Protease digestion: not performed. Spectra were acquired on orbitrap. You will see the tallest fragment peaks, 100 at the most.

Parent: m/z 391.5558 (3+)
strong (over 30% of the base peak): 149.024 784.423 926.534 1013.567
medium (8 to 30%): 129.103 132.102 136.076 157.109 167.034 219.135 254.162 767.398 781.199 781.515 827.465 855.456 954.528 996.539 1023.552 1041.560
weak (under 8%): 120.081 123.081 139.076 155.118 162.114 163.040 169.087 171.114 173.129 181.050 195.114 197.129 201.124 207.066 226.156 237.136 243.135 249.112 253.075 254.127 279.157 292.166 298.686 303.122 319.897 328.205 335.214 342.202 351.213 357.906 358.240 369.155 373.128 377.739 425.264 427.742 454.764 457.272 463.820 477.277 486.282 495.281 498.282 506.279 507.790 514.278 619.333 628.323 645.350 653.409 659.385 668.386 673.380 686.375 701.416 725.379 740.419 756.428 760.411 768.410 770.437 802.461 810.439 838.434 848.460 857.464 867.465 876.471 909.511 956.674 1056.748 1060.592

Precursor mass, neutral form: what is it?
The m/z less the proton mass (1.00728), all multiplied by 3, is 1171.646 Da.

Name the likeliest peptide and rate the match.
RPPYNRAVSL, probability 0.99

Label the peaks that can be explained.
132.102 = y1; 136.076 = imm Y; 201.124 = y2-18; 219.135 = y2; 237.136 = b2-17; 254.162 = b2; 351.213 = b3; 486.282 = a4; 514.278 = b4; 628.323 = b5; 659.385 = y6; 756.428 = a6; 767.398 = b6-17; 784.423 = b6; 827.465 = a7; 838.434 = b7-17; 855.456 = b7; 926.534 = a8; 954.528 = b8; 1013.567 = a9; 1023.552 = b9-18; 1041.560 = b9